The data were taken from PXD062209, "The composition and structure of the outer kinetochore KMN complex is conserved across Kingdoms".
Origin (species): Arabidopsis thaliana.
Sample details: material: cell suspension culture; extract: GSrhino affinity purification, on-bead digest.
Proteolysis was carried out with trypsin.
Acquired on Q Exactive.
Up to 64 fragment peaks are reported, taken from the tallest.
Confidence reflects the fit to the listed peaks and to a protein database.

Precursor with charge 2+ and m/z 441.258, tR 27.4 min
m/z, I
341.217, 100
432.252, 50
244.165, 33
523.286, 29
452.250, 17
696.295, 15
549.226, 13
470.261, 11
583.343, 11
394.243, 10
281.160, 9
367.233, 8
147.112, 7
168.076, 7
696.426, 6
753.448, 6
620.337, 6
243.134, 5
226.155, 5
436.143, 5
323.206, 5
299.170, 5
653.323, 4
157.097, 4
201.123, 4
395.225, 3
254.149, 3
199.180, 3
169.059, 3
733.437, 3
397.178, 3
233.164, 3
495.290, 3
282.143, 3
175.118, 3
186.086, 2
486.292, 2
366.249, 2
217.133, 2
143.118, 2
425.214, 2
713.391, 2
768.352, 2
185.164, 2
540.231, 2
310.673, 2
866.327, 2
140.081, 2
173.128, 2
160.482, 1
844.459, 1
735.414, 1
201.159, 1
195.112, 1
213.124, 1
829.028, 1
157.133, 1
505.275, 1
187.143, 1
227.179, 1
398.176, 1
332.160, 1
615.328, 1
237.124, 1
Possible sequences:
- QGLLEPPK | near certain, 99%
Modifications: none
Monoisotopic mass: 880.5018 Da
Matched intensity: 74%
Bond coverage: 7 of 7
Order not shown by the fragments: none
Fragment ions:
147.112: y(1)
168.076: b(2)-H2O
169.059: b(2)-NH3
186.086: b(2)
195.112: internal-PP
226.155: y(2)-H2O
243.134: internal-LE
244.165: y(2)
281.160: b(3)-H2O
282.143: b(3)-NH3
299.170: b(3)
323.206: y(3)-H2O
341.217: y(3)
394.243: b(4)-H2O
395.225: b(4)-NH3
432.252: prec-H2O++
452.250: y(4)-H2O
470.261: y(4)
523.286: b(5)-H2O
583.343: y(5)
620.337: b(6)-H2O
696.426: y(6)
753.448: y(7)